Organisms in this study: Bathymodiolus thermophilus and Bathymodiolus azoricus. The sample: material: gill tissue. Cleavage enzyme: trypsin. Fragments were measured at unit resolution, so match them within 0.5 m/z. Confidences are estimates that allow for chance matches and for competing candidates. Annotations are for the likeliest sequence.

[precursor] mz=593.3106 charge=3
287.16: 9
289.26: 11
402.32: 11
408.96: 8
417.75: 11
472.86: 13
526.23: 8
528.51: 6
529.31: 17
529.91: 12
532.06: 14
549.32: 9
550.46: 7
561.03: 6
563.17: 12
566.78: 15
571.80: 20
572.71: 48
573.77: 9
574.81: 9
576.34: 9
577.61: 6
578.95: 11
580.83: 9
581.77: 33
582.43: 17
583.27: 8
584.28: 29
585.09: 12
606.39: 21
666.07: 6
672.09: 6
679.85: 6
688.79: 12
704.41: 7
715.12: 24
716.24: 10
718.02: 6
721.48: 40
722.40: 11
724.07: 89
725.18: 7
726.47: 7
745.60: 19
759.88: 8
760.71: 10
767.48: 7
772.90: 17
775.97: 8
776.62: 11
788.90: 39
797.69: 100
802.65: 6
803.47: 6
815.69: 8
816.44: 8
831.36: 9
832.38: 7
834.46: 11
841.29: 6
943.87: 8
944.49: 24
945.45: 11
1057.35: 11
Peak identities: y2 +NR 289.26; y3 +L 402.32; y4 +M(ox) 549.32; y5 +G 606.39; y6 +D 721.48; y7 +I 834.46; y7^2+ 417.75; y13^2+ 724.07; y14^2+ +F 797.69; b8 831.36; b9 +L 944.49; b9^2+ 472.86; b10^2+ +I 529.31; b13^2+ +DGM(ox) 688.79; b14^2+ +L 745.60; b15^2+ +N 802.65; y7-H2O 816.44; y6 M+1 722.40; b9 M+1 945.45
First choice: ALFPESSVLIDGM(ox)LNR (99%)
Calculated mass: 1776.9080 Da | Cleavages seen: 10 of 15 | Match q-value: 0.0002